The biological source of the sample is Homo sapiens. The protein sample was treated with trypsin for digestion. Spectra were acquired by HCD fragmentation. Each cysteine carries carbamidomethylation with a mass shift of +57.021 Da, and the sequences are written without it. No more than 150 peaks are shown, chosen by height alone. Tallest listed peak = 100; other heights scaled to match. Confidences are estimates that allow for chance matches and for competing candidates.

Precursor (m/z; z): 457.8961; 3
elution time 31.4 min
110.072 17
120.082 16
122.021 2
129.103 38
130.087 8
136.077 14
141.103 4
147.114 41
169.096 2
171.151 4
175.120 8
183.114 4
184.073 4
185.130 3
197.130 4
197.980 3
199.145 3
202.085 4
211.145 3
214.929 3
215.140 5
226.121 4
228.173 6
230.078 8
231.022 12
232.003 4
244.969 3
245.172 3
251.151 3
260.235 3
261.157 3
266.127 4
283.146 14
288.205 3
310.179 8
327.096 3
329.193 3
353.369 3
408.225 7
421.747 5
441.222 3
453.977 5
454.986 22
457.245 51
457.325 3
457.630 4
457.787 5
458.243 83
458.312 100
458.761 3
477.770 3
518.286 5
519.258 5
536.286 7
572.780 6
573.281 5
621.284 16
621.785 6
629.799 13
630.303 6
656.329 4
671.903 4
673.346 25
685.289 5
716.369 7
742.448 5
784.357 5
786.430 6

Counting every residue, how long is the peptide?
It contains 11 residues.

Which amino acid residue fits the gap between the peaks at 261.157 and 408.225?
Delta = 147.068; match: phenylalanine (F) (residue mass 147.068).

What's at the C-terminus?
Residue: lysine (K).

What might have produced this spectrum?
INDNEIHQFNK
Confidence: 99%

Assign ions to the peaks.
110.072 imm(H) | 120.082 imm(F) | 129.103 y1-H2O | 130.087 y1-NH3 | 147.114 y1 | 261.157 y2 | 408.225 y3 | 519.258 y4-NH3 | 536.286 y4 | 572.780 y9++ | 573.281 y9++ M+1 | 621.284 y10-NH3++ | 621.785 y10-NH3++ M+1 | 629.799 y10++ | 630.303 y10++ M+1 | 673.346 y5 | 786.430 y6

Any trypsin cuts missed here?
None.

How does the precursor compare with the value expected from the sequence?
Expected m/z 457.8932; deviation +6.3 ppm.

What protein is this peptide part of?
Breast cancer type 2 susceptibility protein (BRCA2, P51587), residues 2449 to 2459.

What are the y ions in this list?
y1, y2, y3, y4, y5, y6, y9 and y10.